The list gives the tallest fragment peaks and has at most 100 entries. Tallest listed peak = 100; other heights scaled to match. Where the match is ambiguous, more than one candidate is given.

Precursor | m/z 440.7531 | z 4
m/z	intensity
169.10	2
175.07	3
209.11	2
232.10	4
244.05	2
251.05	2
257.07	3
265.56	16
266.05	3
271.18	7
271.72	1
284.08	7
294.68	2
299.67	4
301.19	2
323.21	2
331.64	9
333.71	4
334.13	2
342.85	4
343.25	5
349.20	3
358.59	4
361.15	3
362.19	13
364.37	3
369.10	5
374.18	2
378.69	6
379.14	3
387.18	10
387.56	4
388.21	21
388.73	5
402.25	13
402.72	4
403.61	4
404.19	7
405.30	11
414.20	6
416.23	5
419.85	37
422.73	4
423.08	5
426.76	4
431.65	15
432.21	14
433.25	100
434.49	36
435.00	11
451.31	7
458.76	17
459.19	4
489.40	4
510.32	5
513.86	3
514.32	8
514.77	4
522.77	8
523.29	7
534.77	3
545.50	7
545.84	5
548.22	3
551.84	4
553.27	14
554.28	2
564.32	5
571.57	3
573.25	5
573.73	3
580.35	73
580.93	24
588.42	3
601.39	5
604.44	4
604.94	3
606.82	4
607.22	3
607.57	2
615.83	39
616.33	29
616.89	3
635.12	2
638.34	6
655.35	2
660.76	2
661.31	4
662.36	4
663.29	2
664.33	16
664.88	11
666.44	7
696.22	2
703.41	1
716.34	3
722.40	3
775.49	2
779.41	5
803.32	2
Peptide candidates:
* (tmtpro)-GAPADQLHLIAHGR (confidence 0.99)
Chemical formula: C71[13C]7H127N23[15N]2O21; Theoretical neutral mass: 1758.9814 Da; Precursor error: +1.1 ppm; Bonds covered: 12 of 13; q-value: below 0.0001; Protein: cAMP-binding proteins-catabolite gene activator and regulatory subunit of cAMP-dependent protein kinase (KY5_0683, A0A291Q1T7); Order taken from the database: I10-A11
Explained peaks: 175.07 = y1+ | 232.10 = y2+ | 362.19 = b1+ | 369.10 = y3+ | 402.25 = y7++ | 433.25 = b2+ | 458.76 = y8++ | 522.77 = y9++ | 553.27 = y5+ | 554.28 = y5+ isotope | 580.35 = y10++ | 601.39 = b4+ | 615.83 = y11++ | 664.33 = y12++ | 666.44 = y6+ | 716.34 = b5+

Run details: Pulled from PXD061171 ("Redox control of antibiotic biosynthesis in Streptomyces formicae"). Species sampled: Streptomyces formicae. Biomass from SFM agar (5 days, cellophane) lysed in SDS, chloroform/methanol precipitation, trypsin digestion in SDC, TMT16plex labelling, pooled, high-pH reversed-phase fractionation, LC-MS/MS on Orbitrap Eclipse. Sample conditions: material: whole-cell biomass; medium: SFM agar; time: 5 days growth. Enzyme used for proteolysis: trypsin. Instrument and fragmentation method: Orbitrap Eclipse, CID. Fragment masses are of low resolution, good to about 0.5 m/z.